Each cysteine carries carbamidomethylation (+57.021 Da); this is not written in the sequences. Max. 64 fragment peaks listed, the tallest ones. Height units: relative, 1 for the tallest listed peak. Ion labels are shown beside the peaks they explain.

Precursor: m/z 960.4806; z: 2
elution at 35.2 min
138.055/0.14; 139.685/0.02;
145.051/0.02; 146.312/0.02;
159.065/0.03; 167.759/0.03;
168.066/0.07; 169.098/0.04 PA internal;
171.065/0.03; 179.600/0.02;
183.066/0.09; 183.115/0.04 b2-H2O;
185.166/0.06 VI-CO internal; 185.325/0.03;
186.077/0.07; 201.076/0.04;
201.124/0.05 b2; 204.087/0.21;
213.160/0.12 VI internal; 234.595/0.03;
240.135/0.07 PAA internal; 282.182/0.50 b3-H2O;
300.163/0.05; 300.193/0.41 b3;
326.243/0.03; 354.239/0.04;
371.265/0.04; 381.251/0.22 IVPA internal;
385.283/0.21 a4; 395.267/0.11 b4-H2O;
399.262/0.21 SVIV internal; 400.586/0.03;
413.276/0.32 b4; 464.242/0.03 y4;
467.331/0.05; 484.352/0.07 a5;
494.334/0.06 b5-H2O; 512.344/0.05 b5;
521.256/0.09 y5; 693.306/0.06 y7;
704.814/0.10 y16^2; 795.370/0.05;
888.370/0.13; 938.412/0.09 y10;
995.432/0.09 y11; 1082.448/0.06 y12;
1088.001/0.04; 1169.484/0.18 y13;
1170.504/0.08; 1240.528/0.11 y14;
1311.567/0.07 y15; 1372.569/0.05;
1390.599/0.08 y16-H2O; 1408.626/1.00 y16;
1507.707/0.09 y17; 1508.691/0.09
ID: LSVIVPAASSGGSTGDGTTDK (99%)
Molecular formula: C79H134N22O33
Monoisotopic mass: 1918.9484 Da
Error: -0.9 ppm
Cleavages seen: 13 of 20
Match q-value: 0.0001
Protein match: (thale cress) hypothetical protein (At1g72230, A0A178W4J6)
Position in protein: 113-133

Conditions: Proteins were digested with trypsin. Instrument and fragmentation method: Q Exactive, HCD.